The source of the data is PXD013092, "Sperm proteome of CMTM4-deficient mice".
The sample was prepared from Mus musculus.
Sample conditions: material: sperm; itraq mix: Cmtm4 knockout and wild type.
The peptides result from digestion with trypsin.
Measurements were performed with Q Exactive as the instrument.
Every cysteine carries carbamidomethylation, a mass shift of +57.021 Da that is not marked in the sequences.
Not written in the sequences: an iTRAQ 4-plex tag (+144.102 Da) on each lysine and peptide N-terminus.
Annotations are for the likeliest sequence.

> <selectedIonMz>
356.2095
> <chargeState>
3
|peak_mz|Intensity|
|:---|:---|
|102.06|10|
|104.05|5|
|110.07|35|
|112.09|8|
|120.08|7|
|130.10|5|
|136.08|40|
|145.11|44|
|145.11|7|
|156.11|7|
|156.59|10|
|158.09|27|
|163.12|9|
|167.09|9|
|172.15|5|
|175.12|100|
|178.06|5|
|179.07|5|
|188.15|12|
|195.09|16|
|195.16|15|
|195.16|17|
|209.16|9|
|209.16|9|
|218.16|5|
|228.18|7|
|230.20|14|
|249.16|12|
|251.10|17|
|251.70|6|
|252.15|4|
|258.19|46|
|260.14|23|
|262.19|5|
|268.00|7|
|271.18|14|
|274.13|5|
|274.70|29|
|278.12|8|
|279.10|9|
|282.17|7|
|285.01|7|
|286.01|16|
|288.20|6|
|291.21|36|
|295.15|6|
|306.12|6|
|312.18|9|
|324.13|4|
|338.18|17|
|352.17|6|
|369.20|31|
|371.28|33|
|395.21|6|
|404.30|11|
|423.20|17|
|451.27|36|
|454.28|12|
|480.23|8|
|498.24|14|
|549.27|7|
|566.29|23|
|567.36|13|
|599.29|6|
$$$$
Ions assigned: y1 +R (175.12), y2 +H (312.18), y2^2+ (156.59), y3 +G (369.20), y4 +E (498.24), y5 +T (599.29), b1 +I (258.19), b2 +I (371.28), y1-NH3 (158.09), y2-NH3 (295.15), y3-NH3 (352.17), y4-H2O (480.23), a1 (230.20), internal EGH-H2O (306.12), internal EGH (324.13), imm E (102.06), imm H (110.07), imm R-NH3 (112.09), intact tag (145.11)
Likeliest peptide: IIPTEGHR
ID confidence: confident
Modified residues: only the fixed ones; Molecular formula: C44[13C]3H79N14[15N]O13; Theoretical neutral mass: 1065.6053 Da; Error: +1.3 ppm; Share of listed intensity explained: 43%; Cleavages seen: 7 of 7; Protein: Dynein, axonemal, heavy chain 10 (Dnah10, D3YYQ8); Position in protein: 4532-4539; Order not shown by the fragments: none